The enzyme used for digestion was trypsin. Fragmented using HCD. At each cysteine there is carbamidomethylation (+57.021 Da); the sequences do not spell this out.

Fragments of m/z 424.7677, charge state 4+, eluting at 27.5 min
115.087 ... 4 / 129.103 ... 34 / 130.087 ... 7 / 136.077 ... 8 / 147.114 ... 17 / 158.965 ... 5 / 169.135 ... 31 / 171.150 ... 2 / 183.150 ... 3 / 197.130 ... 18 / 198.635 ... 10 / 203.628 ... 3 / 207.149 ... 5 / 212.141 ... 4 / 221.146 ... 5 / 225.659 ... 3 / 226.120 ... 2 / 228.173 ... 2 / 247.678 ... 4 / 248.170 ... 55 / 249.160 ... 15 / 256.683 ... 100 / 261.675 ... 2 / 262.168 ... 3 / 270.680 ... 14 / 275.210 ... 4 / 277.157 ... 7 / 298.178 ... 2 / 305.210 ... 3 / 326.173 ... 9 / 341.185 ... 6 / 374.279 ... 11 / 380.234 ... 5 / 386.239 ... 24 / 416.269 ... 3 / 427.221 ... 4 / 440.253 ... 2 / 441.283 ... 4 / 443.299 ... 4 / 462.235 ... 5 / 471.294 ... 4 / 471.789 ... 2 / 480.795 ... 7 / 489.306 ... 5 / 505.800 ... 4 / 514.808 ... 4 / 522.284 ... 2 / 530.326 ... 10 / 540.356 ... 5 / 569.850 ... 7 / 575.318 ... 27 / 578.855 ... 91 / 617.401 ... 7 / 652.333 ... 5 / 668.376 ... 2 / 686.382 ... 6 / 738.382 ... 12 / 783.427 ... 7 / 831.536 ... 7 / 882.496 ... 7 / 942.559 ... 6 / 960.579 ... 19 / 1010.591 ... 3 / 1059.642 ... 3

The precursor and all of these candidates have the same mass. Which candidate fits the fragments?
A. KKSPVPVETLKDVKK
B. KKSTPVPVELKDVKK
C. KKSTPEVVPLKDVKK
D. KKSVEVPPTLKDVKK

A, that is, KKSPVPVETLKDVKK. Matched fragment ions of the b and y series: 18 for A, 6 for B, 6 for C and 9 for D.

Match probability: 99%
Peak annotations:
- 129.10: b2²⁺
- 130.09: y1-NH3
- 147.11: y1
- 169.14: int(PV-CO)
- 197.13: int(PV)
- 212.14: b4-H2O²⁺
- 221.15: b4²⁺
- 228.17: int(VK)
- 261.68: b5-H2O²⁺
- 262.17: b5-NH3²⁺
- 270.68: b5²⁺
- 275.21: y2
- 326.17: int(PVE)
- 374.28: y3
- 386.24: y10³⁺
- 416.27: y7²⁺
- 427.22: int(PVET)
- 441.28: b4
- 471.29: y4-H2O
- 471.79: y8-H2O²⁺
- 480.80: y8²⁺
- 489.31: y4
- 530.33: y9²⁺
- 540.36: b5
- 569.85: y10-H2O²⁺
- 578.86: y10²⁺
- 617.40: y5
- 831.54: y7
- 942.56: y8-H2O
- 960.58: y8
- 1059.64: y9